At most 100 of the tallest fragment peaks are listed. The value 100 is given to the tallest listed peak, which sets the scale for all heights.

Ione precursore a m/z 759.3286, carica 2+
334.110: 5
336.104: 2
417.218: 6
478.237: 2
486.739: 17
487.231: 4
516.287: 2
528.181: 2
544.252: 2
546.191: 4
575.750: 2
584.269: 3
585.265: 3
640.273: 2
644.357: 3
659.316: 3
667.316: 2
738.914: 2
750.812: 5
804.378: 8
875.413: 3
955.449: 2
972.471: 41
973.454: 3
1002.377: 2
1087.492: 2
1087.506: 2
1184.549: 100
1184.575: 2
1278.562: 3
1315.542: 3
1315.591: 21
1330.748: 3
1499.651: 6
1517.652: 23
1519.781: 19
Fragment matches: [(417.218, "y(3) +NQR"), (516.287, "y(4) +V"), (644.357, "y(5) +Q"), (804.378, "y(6) +C[Carbamidomethyl]"), (875.413, "y(7) +A"), (972.471, "y(8) +P"), (486.739, "y(8)^2+"), (1087.492, "y(9) +D"), (544.252, "y(9)^2+"), (1184.549, "y(10) +P"), (1315.591, "y(11) +M"), (334.110, "b(3) +SDM"), (546.191, "b(5) +PD"), (1002.377, "b(9)"), (955.449, "y(8)-NH3"), (584.269, "y(10)-NH3^2+"), (528.181, "b(5)-H2O"), (750.812, "parent-NH3^2+"), (1517.652, "parent")]
Interpretation: SDMPDPAC[Carbamidomethyl]QVNQR
Chance of being right: 99%
PTMs: carbamidomethylation on C8 | Bond coverage: 9 of 12 | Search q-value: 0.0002 | Neutral mass: 1516.643 Da | Order taken from the database: S1-D2, N11-R13

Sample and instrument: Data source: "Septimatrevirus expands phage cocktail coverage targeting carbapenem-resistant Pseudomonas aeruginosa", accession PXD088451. Proteolytic enzyme: trypsin. The mass spectrometer used for acquisition was timsTOF HT.